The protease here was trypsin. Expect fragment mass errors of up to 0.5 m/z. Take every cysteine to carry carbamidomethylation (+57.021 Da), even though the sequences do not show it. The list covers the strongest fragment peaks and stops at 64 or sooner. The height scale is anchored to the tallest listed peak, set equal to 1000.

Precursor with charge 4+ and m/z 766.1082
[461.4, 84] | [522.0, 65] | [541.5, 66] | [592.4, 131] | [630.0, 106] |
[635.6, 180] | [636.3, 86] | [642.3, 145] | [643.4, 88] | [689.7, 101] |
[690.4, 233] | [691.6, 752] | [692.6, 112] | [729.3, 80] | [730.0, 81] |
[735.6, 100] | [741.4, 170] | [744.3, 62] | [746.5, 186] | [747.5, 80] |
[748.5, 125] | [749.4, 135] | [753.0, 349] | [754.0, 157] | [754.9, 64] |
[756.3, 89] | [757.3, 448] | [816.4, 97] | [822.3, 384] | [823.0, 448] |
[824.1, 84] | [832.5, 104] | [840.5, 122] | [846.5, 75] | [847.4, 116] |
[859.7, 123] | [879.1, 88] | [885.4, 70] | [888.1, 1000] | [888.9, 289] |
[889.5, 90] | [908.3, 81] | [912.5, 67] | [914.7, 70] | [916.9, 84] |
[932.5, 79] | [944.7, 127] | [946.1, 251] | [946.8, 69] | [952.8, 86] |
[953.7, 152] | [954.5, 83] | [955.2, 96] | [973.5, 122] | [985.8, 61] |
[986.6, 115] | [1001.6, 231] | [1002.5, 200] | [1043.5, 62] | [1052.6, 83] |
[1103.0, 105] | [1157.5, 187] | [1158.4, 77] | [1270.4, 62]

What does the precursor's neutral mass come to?
From (m/z − 1.00728) × 4 we get 3060.404 Da.

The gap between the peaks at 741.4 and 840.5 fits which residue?
Gap of 99.1 observed, consistent with residue mass 99.1 for valine (V).

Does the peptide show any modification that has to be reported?
No modification to report.

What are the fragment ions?
y6 (642.3) | y7 +V (741.4) | y8 +V (840.5) | y13^2+ (691.6) | y15^2+ +DF (822.3) | y16^2+ +M (888.1) | y17^2+ +I (944.7) | y19^2+ +GG (1001.6) | y21^3+ +TT (735.6) | y24^3+ +EDK (859.7) | b16^2+ (889.5) | b11-NH3 or y22-H2O^2+ (1157.5)

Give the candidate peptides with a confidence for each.
QPMEEDKTTGGIMDFPEDEAVVHLSASK, 99%

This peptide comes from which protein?
Uncharacterized protein (CGI_10006212, K1PVM7), residues 200 to 227 (not unique: other genes encoding it, 3).

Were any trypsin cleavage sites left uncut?
After K7; 1 in total.

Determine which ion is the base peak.
The identity of the m/z 888.1 peak is y16^2+: the last 16 residues (MDFPEDEAVVHLSASK), charge 2+.

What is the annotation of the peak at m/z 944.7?
m/z 944.7 is y17^2+: the last 17 residues (IMDFPEDEAVVHLSASK), charge 2+.